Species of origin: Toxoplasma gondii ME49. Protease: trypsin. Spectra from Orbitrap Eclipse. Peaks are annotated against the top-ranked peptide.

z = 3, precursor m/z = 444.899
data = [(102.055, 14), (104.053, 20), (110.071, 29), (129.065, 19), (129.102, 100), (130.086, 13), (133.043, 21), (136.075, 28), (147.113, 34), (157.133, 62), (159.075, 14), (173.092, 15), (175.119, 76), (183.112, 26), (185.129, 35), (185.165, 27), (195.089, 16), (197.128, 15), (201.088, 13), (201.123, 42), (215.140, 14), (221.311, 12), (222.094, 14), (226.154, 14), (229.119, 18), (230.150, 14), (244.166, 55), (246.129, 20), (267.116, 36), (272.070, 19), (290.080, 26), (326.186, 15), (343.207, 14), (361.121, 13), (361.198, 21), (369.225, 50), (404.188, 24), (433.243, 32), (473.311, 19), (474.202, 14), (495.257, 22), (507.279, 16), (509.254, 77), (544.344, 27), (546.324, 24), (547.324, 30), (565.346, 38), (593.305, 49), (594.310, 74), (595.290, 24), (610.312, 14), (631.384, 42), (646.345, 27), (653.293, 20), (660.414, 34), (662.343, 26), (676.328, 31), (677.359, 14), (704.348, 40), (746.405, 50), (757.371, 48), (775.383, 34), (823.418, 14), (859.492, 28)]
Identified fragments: 147.113 [y1 +K], 244.166 [y2 +P], 473.311 [y4 +TK], 544.344 [y5 +A], 631.384 [y6 +S], 746.405 [y7 +D], 859.492 [y8 +L], 610.312 [y11++ +AEC(cam)], 185.129 [b2 +LA], 474.202 [b4 +EC(cam)], 129.102 [y1-H2O], 130.086 [y1-NH3], 226.154 [y2-H2O], 157.133 [a2], 361.121 [int(AEC(cam))], 102.055 [imm. E], 133.043 [imm. C(cam)]
Likeliest peptide: LAEC(cam)LDSATKPK - 0.99
Formula: C56H97N15O20S
Intensity explained: 30%
Protein match: Uncharacterized protein (TGME49_274120, S8GJQ7)
Protein positions: 358-369
Protein's organism: Toxoplasma gondii
Precursor neutral mass: 1331.675 Da